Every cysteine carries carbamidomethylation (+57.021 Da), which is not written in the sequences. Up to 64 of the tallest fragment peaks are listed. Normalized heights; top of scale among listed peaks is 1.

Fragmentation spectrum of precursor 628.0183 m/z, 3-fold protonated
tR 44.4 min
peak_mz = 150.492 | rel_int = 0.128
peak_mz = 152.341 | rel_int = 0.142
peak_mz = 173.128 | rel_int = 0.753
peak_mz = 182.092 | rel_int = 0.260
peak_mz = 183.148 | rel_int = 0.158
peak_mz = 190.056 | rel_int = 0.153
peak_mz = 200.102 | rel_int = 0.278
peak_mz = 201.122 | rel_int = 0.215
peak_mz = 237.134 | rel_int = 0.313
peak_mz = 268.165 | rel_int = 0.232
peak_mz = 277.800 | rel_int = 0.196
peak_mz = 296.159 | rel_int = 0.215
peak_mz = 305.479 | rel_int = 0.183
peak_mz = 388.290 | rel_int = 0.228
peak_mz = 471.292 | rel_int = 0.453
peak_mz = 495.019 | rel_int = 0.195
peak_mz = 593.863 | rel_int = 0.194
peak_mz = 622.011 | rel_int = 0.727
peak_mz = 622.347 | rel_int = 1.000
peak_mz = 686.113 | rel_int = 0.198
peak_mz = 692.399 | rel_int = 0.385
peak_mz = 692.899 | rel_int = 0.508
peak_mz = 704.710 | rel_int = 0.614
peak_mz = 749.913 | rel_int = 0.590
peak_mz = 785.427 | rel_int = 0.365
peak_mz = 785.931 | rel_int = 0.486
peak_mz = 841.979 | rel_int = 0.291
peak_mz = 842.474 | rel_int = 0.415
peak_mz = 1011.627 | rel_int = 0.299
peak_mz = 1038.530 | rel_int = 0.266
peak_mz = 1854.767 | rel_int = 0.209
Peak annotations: y5 at 471.292, y10 at 1011.627, y14^2+ at 692.399, y15^2+ +D at 749.913, y16^2+ +A at 785.427, y17^2+ +L at 841.979, b2 +QA at 200.102, b2-H2O at 182.092, b3-NH3 at 296.159, precursor-H2O^3+ at 622.011, internal VT-CO at 173.128, internal VT at 201.122, internal PGI at 268.165, precursor-H2O^3+ isotope at 622.347, y14^2+ isotope at 692.899, y16^2+ isotope at 785.931, y17^2+ isotope at 842.474
Possible sequences:
- QALADGDVTALTRVPGIGK 90%
Mods: none; Chemical formula: C81H140N24O27; Theoretical neutral mass: 1881.0320 Da; Error: +0.6 ppm; Share of listed intensity explained: 70%; Backbone bonds with an ion: 6 of 18; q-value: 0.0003; From protein: Holliday junction branch migration complex subunit RuvA (ruvA, A0QWH5); Taxon: Mycolicibacterium smegmatis; Neutral mass: 1881.033 Da

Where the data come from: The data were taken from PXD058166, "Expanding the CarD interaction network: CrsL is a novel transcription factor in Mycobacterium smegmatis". The biological material was derived from Mycolicibacterium smegmatis. Experimental condition: material: cells; genotype: ApeB-FLAG; treatment: anhydrotetracycline induction; dose: 10 ng/mL anhydrotetracycline; time: exponential phase (6 h); medium: Middlebrook 7H9 with 0.2% glycerol and 0.05% Tween 80; extract: anti-FLAG immunoprecipitation eluate. Enzyme: trypsin. The instrument in this experiment was Orbitrap Fusion Lumos; ions were fragmented by HCD.